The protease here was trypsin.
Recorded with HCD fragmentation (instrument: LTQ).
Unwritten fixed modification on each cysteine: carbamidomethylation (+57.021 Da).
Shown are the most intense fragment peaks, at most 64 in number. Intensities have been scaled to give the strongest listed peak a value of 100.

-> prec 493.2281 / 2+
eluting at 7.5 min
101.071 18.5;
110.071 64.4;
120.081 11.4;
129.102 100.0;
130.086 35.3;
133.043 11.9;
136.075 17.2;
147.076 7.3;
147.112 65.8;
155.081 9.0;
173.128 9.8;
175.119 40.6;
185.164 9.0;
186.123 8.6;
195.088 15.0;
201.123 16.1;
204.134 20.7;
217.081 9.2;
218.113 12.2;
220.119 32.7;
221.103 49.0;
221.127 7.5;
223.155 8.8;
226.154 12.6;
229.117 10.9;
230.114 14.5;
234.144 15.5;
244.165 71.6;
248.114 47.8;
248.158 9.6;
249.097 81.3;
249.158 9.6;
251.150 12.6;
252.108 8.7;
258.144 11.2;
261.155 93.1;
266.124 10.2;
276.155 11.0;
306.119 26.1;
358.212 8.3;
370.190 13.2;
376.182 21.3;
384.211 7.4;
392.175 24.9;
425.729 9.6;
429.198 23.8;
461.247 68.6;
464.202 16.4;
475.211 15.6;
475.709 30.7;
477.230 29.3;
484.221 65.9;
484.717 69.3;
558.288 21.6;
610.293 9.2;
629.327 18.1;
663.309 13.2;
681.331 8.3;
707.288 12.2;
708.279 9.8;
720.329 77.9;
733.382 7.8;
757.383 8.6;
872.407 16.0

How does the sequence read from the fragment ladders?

Since the precursor at m/z 493.2281 has charge 2+, its neutral mass is 984.442 Da.

For the y series, read from the C-terminus and start from water plus a proton (19.018):
y1 147.112: +128.094 = K
y2 204.134: +57.022 = G
y3 261.155: +57.021 = G
y4 376.182: +115.027 = D
y5 477.230: +101.048 = T
y6 663.309: +186.079 = W
y7 720.329: +57.020 = G
Beyond the last y ion, up to the whole peptide (MH+): 265.12 = tentatively H + Q, order unknown

Putting the steps together: {265.12}GWTDGGK. This is not a full sequence.

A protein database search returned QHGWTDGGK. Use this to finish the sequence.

- QH: calculated 265.117, observed 265.12
Total: 984.441 Da calculated, 984.442 Da from the precursor.

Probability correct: 0.99
Fragment matches:
m/z 147.112: y1
m/z 204.134: y2
m/z 261.155: y3
m/z 376.182: y4
m/z 477.230: y5
m/z 663.309: y6
m/z 720.329: y7
m/z 429.198: y8(2+)
m/z 266.124: b2
m/z 129.102: y1-H2O
m/z 130.086: y1-NH3
m/z 186.123: y2-H2O
m/z 230.114: y5-H2O(2+)
m/z 248.114: b2-H2O
m/z 249.097: b2-NH3
m/z 306.119: b3-NH3
m/z 707.288: b6-H2O
m/z 708.279: b6-NH3
m/z 101.071: a1
m/z 484.221: parent-H2O(2+)
m/z 484.717: parent-NH3(2+)
m/z 195.088: int. HG
m/z 217.081: int. TD
m/z 110.071: immonium H